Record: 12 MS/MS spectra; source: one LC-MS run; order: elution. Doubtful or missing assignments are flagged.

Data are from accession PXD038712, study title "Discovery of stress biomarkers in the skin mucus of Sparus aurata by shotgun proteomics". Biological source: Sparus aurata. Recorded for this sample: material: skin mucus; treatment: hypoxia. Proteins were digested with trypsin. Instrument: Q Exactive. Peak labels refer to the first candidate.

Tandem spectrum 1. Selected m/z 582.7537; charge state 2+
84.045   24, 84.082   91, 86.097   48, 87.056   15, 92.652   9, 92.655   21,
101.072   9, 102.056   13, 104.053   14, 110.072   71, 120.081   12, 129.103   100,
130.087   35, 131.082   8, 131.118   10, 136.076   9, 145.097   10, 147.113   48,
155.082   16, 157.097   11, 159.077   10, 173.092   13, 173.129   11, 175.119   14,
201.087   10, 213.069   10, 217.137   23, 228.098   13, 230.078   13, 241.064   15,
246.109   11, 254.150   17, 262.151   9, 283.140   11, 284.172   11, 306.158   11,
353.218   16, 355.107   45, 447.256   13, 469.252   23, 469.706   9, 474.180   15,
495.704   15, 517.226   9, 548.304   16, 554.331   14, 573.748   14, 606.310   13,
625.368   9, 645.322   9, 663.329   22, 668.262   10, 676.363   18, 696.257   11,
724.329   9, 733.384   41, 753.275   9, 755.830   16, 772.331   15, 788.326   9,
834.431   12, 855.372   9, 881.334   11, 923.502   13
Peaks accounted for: 84.082 imm. K-NH3; 87.056 imm. N; 110.072 imm. H; 120.081 imm. F; 129.103 y1-H2O; 130.087 y1-NH3; 147.113 y1; 213.069 a2; 241.064 b2; 284.172 y2; 355.107 b3; 469.252 y5; 573.748 parent-H2O++; 606.310 y6; 663.329 y7; 668.262 a6; 696.257 b6; 753.275 b7; 881.334 b9
Call: C(pyrocam)PNFGHGAGHK
Assignment confidence: likely

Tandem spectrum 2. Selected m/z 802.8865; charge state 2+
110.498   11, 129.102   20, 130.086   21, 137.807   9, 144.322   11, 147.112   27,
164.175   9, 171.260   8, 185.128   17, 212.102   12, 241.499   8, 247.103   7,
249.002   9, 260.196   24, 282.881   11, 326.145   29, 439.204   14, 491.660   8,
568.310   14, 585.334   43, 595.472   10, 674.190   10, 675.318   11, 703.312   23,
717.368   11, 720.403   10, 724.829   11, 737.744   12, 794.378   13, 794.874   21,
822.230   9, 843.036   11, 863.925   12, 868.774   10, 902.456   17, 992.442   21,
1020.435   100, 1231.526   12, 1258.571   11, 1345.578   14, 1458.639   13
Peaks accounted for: 129.102 y1-H2O; 130.086 y1-NH3; 147.112 y1; 212.102 int(PN); 260.196 y2; 326.145 int(PNN); 439.204 b4; 568.310 y5-NH3; 585.334 y5; 675.318 a6; 703.312 b6; 724.829 y13++; 794.378 parent-NH3++; 794.874 parent-NH3++ isotope; 902.456 y8; 992.442 a9; 1020.435 b9; 1231.526 b11; 1345.578 b12
Call: RN(-nh3)GQTYSTEPNNLK
Assignment confidence: possible
Lower-ranked matches: RNGQ(-nh3)TYSTEPNNLK [unlikely]
Same sequence; the site is what is uncertain.

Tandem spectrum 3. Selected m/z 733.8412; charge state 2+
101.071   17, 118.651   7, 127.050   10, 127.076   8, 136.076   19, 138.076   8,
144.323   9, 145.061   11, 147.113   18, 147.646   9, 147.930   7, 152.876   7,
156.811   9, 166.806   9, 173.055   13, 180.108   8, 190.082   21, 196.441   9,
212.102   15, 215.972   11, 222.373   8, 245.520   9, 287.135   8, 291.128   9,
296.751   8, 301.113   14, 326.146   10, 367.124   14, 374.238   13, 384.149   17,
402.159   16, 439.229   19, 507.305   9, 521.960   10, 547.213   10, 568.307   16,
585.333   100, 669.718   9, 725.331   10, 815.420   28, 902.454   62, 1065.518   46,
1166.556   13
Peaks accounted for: 101.071 imm. Q; 136.076 imm. Y; 145.061 a2; 147.113 y1; 173.055 b2; 212.102 int(PN); 287.135 int(GQT); 301.113 b3; 326.146 int(PNN); 374.238 y3; 384.149 b4-H2O; 402.159 b4; 439.229 int(PNNL); 547.213 b5-H2O; 568.307 y5-NH3; 585.333 y5; 725.331 parent-NH3++; 815.420 y7; 902.454 y8; 1065.518 y9; 1166.556 y10
Call: N(deam)GQTYSTEPNNLK
Assignment confidence: confident

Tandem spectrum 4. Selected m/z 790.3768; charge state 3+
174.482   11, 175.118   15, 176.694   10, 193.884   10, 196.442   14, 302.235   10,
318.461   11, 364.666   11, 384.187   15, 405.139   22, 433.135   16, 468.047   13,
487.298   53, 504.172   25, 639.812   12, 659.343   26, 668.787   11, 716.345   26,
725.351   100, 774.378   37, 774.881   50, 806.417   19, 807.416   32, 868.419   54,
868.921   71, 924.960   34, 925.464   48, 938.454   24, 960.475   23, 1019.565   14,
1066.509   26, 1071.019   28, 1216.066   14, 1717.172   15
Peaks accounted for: 175.118 y1; 433.135 b4-NH3; 487.298 y5; 504.172 b5-NH3; 659.343 y7; 774.378 y14++; 774.881 y14++ isotope; 868.419 y16++; 868.921 y16++ isotope; 924.960 y17++; 925.464 y17++ isotope; 960.475 y18++
Call: NN(deam)GYAISTPTNEQYRGDGIAAR
Assignment confidence: likely

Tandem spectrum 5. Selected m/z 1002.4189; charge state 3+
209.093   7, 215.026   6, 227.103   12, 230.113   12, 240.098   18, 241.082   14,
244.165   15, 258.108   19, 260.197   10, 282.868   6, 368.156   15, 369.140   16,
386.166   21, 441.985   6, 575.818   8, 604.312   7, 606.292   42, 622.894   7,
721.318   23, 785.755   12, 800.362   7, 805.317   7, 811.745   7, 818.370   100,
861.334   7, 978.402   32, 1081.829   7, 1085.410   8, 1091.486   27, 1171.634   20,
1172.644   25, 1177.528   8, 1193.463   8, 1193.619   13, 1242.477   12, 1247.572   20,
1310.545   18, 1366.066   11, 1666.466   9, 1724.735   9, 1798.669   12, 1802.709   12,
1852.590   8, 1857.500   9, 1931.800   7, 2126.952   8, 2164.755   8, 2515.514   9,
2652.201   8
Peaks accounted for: 209.093 int(PE-H2O); 227.103 int(PE); 230.113 a2; 240.098 b2-H2O; 241.082 b2-NH3; 258.108 b2; 260.197 y2; 368.156 b3-H2O; 369.140 b3-NH3; 386.166 b3; 606.292 y5; 721.318 y6; 800.362 y7-H2O; 805.317 b15-H2O++; 818.370 y7; 978.402 y8; 1091.486 y9; 1193.463 b11-H2O; 1247.572 y11; 1310.545 y24++; 1366.066 y25-NH3++; 1798.669 b17-NH3
Call: QEQPESGGC(cam)THASEEMGVLC(cam)PN(deam)GC(cam)ELK
Assignment confidence: probable

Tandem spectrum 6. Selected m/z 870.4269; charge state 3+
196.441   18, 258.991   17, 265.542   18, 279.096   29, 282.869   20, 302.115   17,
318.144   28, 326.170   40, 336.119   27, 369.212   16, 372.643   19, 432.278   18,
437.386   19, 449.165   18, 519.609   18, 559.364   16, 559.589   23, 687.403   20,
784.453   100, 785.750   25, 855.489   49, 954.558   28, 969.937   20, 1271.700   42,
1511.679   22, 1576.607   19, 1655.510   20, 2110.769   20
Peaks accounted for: 318.144 int(SVM); 326.170 int(PEV); 687.403 y6; 784.453 y7; 855.489 y8; 954.558 y9; 1271.700 y12
Call: IEGSGSVMSTAC(cam)GTPGYVAPEVLAQK
Assignment confidence: unlikely
Lower-ranked matches: IEGAGSVM(ox)STAC(cam)GTPGYVAPEVLAQK [unlikely]
Different peptides fit this precursor.

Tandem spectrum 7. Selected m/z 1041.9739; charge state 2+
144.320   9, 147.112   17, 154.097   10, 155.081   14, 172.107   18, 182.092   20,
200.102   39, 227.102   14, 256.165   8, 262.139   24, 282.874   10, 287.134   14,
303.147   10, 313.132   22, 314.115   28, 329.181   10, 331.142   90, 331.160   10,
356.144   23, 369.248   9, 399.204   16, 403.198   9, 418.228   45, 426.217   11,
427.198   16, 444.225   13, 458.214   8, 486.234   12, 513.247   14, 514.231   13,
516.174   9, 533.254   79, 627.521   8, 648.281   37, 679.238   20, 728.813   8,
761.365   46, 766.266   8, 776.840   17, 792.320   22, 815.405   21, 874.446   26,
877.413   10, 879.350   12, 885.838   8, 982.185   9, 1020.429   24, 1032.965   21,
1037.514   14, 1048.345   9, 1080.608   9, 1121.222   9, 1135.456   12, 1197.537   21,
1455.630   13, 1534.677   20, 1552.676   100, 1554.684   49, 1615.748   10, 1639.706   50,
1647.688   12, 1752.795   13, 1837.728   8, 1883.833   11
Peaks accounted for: 147.112 y1; 172.107 a2; 182.092 b2-H2O; 200.102 b2; 227.102 int(PE); 262.139 y2; 303.147 a3; 313.132 b3-H2O; 314.115 b3-NH3; 331.142 b3; 356.144 int(PEE); 403.198 int(AMLS); 418.228 y4; 426.217 b4-H2O; 427.198 b4-NH3; 444.225 b4; 513.247 b5-H2O; 514.231 b5-NH3; 516.174 int(PEEC(cam)); 533.254 y5; 648.281 y6; 679.238 int(PEEC(cam)Y); 761.365 y7; 776.840 y13++; 792.320 int(PEEC(cam)YI); 874.446 y8; 1032.965 parent-H2O++; 1037.514 y9; 1197.537 y10; 1455.630 y12; 1534.677 y13-H2O; 1552.676 y13; 1639.706 y14; 1647.688 b14-H2O; 1752.795 y15; 1883.833 y16
Call: QAMLSPEEC(cam)YILDN(deam)GVDK
Assignment confidence: confident

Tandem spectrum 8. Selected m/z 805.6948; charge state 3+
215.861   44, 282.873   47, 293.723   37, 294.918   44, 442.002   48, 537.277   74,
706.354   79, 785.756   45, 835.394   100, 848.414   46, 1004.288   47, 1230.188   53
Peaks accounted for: 537.277 b5; 706.354 y6; 835.394 y7; 848.414 b8
Call: PARPDPVDMDEDELEMLSEAR
Assignment confidence: possible

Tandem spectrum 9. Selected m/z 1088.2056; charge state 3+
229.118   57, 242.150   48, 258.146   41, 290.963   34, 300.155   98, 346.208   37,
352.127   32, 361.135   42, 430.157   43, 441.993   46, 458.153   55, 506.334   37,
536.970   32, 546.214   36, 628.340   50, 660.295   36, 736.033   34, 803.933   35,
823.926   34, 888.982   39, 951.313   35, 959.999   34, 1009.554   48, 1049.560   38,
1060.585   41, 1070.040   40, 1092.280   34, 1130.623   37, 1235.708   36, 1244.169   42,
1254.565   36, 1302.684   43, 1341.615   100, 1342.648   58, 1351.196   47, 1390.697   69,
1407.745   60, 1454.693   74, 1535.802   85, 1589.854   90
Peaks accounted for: 242.150 int(AAV); 258.146 y2-NH3; 346.208 y3; 361.135 b4; 458.153 b5-NH3; 546.214 b6; 823.926 y14-NH3++; 888.982 y15++; 1009.554 y17++; 1235.708 y10; 1244.169 y23++; 1390.697 y12-NH3; 1407.745 y12; 1535.802 y13
Call: TGSDNADNGGNAAVLQLQQGDQVYVRMLAQK at M+1
Assignment confidence: likely
Lower-ranked matches: TGSDNADN(deam)GGNAAVLQLQQGDQVYVRMLAQK [unlikely]
A deamidated peptide is hard to tell from a heavier isotope of the unmodified one.

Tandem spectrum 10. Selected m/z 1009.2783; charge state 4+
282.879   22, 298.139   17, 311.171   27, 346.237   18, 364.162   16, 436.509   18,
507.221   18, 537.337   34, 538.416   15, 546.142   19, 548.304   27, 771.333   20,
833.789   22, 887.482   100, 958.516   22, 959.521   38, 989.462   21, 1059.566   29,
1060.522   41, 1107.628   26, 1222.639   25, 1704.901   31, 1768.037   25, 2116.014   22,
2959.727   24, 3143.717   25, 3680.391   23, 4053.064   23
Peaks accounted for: 298.139 int(PEA); 311.171 int(PNV); 537.337 int(PNVIL); 548.304 y5; 887.482 y8; 958.516 y9; 959.521 y9 isotope; 1059.566 y10; 1107.628 b11; 1222.639 y11; 1704.901 b17
Call: GTAIQIRGPNVNTEGPVPNVILPEAASDYTAPEINSSIK at M+1
Assignment confidence: possible

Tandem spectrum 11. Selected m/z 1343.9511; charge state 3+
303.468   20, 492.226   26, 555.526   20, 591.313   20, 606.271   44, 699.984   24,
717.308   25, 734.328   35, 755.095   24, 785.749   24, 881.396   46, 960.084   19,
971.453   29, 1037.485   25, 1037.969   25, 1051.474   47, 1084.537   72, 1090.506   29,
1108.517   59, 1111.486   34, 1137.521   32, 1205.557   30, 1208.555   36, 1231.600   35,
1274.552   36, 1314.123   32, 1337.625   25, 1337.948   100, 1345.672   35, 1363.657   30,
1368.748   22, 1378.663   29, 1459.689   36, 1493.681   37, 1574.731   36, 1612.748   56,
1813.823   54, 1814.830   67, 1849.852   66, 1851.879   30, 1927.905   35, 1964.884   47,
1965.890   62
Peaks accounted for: 492.226 y4; 606.271 y5; 717.308 y6-NH3; 734.328 y6; 881.396 y7; 971.453 b10; 1051.474 b19++; 1084.537 b11; 1111.486 y9; 1208.555 b23++; 1231.600 b12; 1274.552 y10; 1493.681 b14; 1612.748 y13; 1813.823 y16; 1814.830 y16 isotope; 1849.852 b17; 1964.884 b18; 1965.890 b18 isotope
Call: ATQDERGAAAIFMMQLDDHLGGSPIQYTEFQNEESK at M+2
Assignment confidence: probable

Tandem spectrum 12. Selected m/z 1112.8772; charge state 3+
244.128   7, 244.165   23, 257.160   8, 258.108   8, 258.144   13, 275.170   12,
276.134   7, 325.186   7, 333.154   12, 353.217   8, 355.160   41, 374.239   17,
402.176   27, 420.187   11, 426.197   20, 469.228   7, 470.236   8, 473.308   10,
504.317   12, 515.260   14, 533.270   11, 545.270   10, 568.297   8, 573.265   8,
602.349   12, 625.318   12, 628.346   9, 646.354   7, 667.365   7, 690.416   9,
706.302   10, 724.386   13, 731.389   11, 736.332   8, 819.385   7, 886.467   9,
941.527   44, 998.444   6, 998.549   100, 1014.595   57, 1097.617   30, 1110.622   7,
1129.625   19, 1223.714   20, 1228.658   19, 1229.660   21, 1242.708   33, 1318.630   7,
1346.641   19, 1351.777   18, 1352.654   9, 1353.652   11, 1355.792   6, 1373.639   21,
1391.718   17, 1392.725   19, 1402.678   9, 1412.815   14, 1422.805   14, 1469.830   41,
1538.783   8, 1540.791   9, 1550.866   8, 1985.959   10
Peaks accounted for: 257.160 y2-H2O; 258.144 y2-NH3; 275.170 y2; 333.154 b3; 374.239 y3; 402.176 b4-H2O; 420.187 b4; 469.228 int(PIEE); 473.308 y4; 515.260 b5-H2O; 533.270 b5; 568.297 int(PIEEV); 602.349 y5; 628.346 b6-H2O; 646.354 b6; 667.365 int(PIEEVV); 731.389 y6; 941.527 y8; 998.549 y9; 1097.617 y10; 1228.658 y11; 1229.660 y11 isotope; 1391.718 y12; 1392.725 y12 isotope; 1402.678 y25++; 1538.783 y13; 1985.959 y17
Call: GFQSILGGEYDALPEQAFYMVGPIEEVVQK with a sodium ion in place of a proton (+21.982 Da) (unlocalised)
Assignment confidence: probable